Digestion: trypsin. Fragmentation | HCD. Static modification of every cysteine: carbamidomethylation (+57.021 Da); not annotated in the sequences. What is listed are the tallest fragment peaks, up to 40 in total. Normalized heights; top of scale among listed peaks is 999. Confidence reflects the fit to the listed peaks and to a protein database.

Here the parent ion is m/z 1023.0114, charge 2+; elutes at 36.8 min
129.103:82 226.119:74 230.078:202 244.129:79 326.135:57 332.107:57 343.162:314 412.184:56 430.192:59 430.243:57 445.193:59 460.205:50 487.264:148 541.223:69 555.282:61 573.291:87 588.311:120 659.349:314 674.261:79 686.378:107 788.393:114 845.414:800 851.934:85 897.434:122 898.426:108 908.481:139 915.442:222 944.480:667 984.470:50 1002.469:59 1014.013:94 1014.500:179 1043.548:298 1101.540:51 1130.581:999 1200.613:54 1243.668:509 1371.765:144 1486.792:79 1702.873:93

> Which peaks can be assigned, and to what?
y4 430.24 | y5 487.26 | y6 588.31 | y7 659.35 | y8 788.39 | y9 845.41 | y10 944.48 | y11 1043.55 | y12 1130.58 | y13 1243.67 | y14 1371.77 | y14^2 686.38 | y15 1486.79 | y17 1702.87 | y17^2 851.93 | y18^2 908.48 | b2 230.08 | b3 343.16 | b4 430.19 | b6 674.26 | b8 915.44 | b9 1002.47 | b10 1101.54 | b11 1200.61 | b3-NH3 326.14 | b4-H2O 412.18 | b5-H2O 541.22 | b8-H2O 897.43 | b8-NH3 898.43 | b9-H2O 984.47 | precursor-H2O^2 1014.01 | precursor-NH3^2 1014.50 | int(DK) 244.13 | int(SED) 332.11 | int(DISE) 445.19 | int(SEDK) 460.21

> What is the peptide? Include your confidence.
NDISEDKLSVVGEATGGPTR, 99%

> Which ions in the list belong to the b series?
b2, b3, b4, b6, b8, b9, b10 and b11.

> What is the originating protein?
Endothelial zinc finger protein induced by tumor necrosis factor alpha (ZNF71, Q9NQZ8), residues 8 to 27.

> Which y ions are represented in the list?
y4, y5, y6, y7, y8, y9, y10, y11, y12, y13, y14, y15, y17 and y18.

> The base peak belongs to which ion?
The ion y12 accounts for m/z 1130.581: the last 12 residues (SVVGEATGGPTR), charge 1+.